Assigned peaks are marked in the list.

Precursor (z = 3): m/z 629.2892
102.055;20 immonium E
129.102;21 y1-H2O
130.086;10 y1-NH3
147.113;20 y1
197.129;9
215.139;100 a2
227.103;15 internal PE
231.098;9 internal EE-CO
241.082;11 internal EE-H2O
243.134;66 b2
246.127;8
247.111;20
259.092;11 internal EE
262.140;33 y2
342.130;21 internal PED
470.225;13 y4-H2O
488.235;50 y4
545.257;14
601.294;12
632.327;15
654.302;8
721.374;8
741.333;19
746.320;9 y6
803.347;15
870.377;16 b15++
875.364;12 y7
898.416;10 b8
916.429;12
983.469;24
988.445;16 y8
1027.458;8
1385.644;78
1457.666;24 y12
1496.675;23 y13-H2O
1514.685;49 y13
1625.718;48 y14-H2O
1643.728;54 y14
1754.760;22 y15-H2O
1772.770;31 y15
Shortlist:
- LEEGPEDKLEEEPEDK (confidence 65%)
- LEEEPEDKLEEGPEDK (confidence 25%)
Different peptides fit this precursor.
Measured neutral mass: 1884.846 Da

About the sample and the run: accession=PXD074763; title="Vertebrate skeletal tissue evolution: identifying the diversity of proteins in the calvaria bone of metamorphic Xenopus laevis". Origin (species): Xenopus laevis. Sample details: material: calvaria bone (frontoparietal); time: stage NF60 (metamorphic tadpole). Protease: trypsin. For these measurements the instrument was Q Exactive HF-X. Fragment peaks have been charge-reduced to 1+ wherever their charge could be determined.